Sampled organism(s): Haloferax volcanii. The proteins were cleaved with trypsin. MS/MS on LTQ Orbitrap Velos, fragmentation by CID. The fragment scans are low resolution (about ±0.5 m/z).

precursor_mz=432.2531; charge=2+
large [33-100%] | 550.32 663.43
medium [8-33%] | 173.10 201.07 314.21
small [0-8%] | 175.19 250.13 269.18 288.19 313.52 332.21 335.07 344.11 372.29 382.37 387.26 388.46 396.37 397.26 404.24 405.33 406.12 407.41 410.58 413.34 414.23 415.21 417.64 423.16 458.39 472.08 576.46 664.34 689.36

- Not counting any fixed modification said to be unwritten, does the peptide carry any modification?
  No, there is none to report.

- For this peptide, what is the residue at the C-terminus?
  Arginine (R).

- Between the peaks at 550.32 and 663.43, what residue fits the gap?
  gap=113.11; residue=leucine or isoleucine (L/I); residue mass=113.08

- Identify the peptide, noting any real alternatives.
  * SLIDFIR, probability 99%

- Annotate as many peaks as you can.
  - 175.19: y1
- 288.19: y2
- 550.32: y4
- 663.43: y5
- 332.21: y5++
- 201.07: b2
- 314.21: b3
- 173.10: a2
- 664.34: y5 isotope

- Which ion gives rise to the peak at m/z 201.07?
  The ion b2 accounts for m/z 201.07: the first 2 residues (SL), charge 1+.

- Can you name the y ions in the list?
  y1, y2, y4 and y5.

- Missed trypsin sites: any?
  No missed sites.